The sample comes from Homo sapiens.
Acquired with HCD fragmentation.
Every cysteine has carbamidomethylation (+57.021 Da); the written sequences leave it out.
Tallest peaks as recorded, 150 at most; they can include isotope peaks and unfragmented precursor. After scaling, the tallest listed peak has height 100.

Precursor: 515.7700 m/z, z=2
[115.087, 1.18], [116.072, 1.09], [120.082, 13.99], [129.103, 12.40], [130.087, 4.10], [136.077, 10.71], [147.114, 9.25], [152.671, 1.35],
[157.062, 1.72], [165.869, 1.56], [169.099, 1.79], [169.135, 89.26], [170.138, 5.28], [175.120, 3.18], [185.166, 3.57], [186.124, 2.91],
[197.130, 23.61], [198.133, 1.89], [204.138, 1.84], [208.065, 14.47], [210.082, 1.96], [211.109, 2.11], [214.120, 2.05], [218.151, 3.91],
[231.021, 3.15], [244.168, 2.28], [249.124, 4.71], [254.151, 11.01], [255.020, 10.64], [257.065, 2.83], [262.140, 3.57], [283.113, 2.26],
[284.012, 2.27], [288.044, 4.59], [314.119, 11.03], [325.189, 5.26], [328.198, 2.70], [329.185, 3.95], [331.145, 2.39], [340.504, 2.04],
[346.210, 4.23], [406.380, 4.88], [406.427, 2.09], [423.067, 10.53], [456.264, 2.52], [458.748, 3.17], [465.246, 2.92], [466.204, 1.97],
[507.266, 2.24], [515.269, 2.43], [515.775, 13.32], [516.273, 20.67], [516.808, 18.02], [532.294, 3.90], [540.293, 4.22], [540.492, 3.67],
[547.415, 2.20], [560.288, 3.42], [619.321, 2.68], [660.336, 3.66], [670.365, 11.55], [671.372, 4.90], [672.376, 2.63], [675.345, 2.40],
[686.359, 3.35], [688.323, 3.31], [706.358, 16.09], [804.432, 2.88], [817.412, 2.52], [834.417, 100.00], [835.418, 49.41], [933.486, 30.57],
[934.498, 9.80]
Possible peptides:
1) PVGASSWQAK, 90%
PTMs: none; Elemental formula: C46H71N13O14; Mass error: +1.1 ppm; Explained intensity: 63%; Backbone bonds with an ion: 9 of 9; Precursor neutral mass: 1029.525 Da
Peak annotations:
- y1, 147.114
- y2, 218.151
- y3, 346.210
- y4, 532.294
- y5, 619.321
- y6, 706.358
- y8, 834.417
- y9, 933.486
- b2, 197.130
- b3, 254.151
- b4, 325.189
- y1-H2O, 129.103
- y1-NH3, 130.087
- y3-H2O, 328.198
- y3-NH3, 329.185
- a2, 169.135
- prec++, 515.775
- a2 isotope, 170.138
- b2 isotope, 198.133
- y8 isotope, 835.418
- y9 isotope, 934.498